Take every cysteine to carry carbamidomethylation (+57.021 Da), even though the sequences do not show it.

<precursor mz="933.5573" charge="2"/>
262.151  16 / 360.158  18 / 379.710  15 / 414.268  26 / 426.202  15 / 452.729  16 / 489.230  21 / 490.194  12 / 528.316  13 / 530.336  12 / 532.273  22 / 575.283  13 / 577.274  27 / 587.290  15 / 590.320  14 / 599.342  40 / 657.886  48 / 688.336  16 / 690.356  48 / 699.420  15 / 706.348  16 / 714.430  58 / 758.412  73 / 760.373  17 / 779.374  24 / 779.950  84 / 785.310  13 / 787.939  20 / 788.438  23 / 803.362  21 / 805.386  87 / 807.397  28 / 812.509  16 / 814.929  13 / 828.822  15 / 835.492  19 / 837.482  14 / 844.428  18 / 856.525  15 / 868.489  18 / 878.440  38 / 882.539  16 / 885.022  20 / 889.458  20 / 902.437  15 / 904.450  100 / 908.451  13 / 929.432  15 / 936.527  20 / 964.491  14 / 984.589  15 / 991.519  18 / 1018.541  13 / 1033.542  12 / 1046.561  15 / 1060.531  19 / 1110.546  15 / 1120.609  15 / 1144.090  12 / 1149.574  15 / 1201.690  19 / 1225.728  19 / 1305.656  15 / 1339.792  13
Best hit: GIPFLIELTAIVGQPGLK (high)
PTMs: none | Chemical formula: C89H148N20O23 | Intensity explained: 9% | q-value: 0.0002 | Order not fixed by the main ion series: G1-L5, E7-T9, A10-V12, G13-Q14, P15-K18
Labelled peaks:
414.268  y4
528.316  b5
599.342  y6
882.539  y9
984.589  b9
1225.728  y12

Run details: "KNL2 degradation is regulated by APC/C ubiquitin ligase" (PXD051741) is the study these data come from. Species: Arabidopsis thaliana. Conditions of this sample: extract: IgG bead affinity purification, in-gel tryptic digest. The peptides come from proteins digested with trypsin. Acquired on maXis.